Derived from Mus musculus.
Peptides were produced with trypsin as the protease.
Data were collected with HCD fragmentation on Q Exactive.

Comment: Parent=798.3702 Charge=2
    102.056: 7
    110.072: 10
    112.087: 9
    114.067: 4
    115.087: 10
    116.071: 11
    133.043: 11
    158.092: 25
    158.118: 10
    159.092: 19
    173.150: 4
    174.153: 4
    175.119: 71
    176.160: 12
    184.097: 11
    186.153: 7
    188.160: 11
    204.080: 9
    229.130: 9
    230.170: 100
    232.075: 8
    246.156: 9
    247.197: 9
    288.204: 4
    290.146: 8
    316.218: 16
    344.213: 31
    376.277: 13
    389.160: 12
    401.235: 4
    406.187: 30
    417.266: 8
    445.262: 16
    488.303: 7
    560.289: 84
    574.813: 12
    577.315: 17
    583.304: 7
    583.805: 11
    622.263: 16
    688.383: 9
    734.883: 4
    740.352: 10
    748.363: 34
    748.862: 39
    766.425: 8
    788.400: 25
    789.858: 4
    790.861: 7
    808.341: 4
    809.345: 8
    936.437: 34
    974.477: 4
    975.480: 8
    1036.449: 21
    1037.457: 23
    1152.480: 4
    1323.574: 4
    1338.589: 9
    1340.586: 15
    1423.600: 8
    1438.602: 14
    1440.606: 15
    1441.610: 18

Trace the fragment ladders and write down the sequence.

Precursor neutral mass is 1594.726 Da (m/z 798.3702, charge state 2+).

In the y series, reading runs from the C-terminus and begins at water plus a proton (19.018):
y1 175.119: +156.101 = R
y2 246.156: +71.037 = A
y3 406.187: +160.031 = C(+57.02)
y5 622.263: +216.076 = a gap that could be D + T, or E + S
y6 808.341: +186.078 = W
y? 1036.449: +228.108 = a gap that could be D + L/I, or E + V, or M + P
From the last y ion to the whole peptide (MH+): 559.28 = a gap, not read here

Reading from the N-terminal end, the b series starts at a proton (1.007):
b1 344.213: +343.206 = N with the terminal +229.16
b2 445.262: +101.049 = T
b3 560.289: +115.027 = D
b? 788.400: +228.111 = a gap that could be D + L/I, or E + V, or M + P
b? 974.477: +186.077 = W

Reading, N- to C-terminus: (+229.16)-NTD<gap 228.111>W<gap 216.076>C(+57.02)AR (unresolved stretches are given as masses).

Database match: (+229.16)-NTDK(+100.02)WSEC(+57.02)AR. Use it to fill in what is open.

228.111 = K(+100.02) (calculated 228.111)
216.076 = SE (calculated 216.075)
Total: 1594.725 Da calculated, 1594.726 Da from the precursor.

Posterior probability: 90%
Annotation:
ion	m/z
y1	175.119
y2	246.156
y3	406.187
y5	622.263
y6	808.341
y7	1036.449
b1	344.213
b2	445.262
b3	560.289
b4	788.400
b5	974.477
y1-17	158.092
y2-17	229.130
y3-17	389.160
a1	316.218
a2	417.266
precursor-17^2	789.858
int. C(+57.02)A-28	204.080
int. C(+57.02)A	232.075
Imm-E	102.056
Imm-R-17	112.087
Imm-C(cam)	133.043
Imm-W	159.092
whole tag	230.170
y7+i	1037.457